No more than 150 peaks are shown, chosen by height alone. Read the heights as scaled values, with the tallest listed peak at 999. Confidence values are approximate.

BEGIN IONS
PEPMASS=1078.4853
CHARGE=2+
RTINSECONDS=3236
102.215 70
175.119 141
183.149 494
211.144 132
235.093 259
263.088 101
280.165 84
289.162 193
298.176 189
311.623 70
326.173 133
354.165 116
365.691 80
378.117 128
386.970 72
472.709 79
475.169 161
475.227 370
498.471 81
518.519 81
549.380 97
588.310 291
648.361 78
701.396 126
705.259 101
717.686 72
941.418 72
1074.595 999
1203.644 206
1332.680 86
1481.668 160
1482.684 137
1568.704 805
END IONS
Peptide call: C(+45.99)IDPISC(+45.99)EEPYLLIGENR
Confidence: firm
Modifications: methylthio (MMTS) blocking on C1 and methylthio (MMTS) blocking on C7
Molecular formula: C91H146N22O30S4
Calculated monoisotopic mass: 2154.9458 Da
Precursor mass error: +4.7 ppm
Share of listed intensity explained: 85%
Protein's organism: Mus musculus
Residues the ladder does not order: C1-I2, P10-L12, G15-E16
Fragment assignments: 175.119 y1, 183.149 internal PI-28, 211.144 internal PI, 235.093 a2, 263.088 b2, 280.165 internal PIS-18, 289.162 y2, 298.176 internal PIS, 326.173 internal IDP, 378.117 b3, 475.169 b4, 475.227 y4, 588.310 y5, 701.396 y6, 705.259 internal PISC(+45.99)EE, 1074.595 y9, 1203.644 y10, 1332.680 y11, 1481.668 y12, 1482.684 y12 M+1, 1568.704 y13

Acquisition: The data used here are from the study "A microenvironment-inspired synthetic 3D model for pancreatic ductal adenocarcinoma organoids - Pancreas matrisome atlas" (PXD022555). Species sampled: Mus musculus. Recorded for this sample: strain: C57BL/6; material: pancreas; health: normal; extract: extracellular matrix proteins. Proteins were proteolysed with trypsin. Acquired on Q Exactive HF-X.